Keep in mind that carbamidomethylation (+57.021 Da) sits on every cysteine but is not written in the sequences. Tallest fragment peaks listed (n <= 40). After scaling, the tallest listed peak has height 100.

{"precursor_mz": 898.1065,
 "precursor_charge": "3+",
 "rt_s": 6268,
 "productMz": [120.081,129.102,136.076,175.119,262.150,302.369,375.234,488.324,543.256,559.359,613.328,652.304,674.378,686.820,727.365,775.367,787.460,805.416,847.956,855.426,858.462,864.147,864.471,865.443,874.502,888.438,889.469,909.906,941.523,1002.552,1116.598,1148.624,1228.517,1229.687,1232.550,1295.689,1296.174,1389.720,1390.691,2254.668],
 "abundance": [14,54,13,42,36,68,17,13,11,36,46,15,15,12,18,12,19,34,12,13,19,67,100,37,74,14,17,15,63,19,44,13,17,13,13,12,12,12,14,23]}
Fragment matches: 874.502 -> y8 | 613.328 -> b5 | 1116.598 -> y10 | 175.119 -> y1 | 262.150 -> y2 | 559.359 -> y5 | 1002.552 -> y9 | 787.460 -> y7 | 727.365 -> b6 | 375.234 -> y3 | 652.304 -> b11++ | 674.378 -> y6 | 909.906 -> b15++ | 1232.550 -> b10 | 488.324 -> y4 | 1229.687 -> y11 | 855.426 -> b7 | 1389.720 -> y12 | 543.256 -> b9-H2O++
Shortlist: {"REDIVNQM(ox)TEACLNQSLDALLSR": "very strong, 99%"}
Elemental formula: C109H186N34O41S2
Calculated monoisotopic mass: 2691.2956 Da
Error: +0.8 ppm
Bond coverage: 16 of 22
Protein match: Receptor-interacting serine/threonine-protein kinase 2 (RIPK2, O43353)

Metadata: Taxon: Homo sapiens. BT-474 cell lysates digested; full proteome fractionated by hydrophilic strong anion exchange (24 fractions) and phosphopeptides enriched and fractionated (4 fractions); LC-MS/MS on a Q Exactive. The sample: material: cultured breast cancer cells; fraction: 01. Proteins were proteolysed with trypsin. Fragmentation technique: HCD.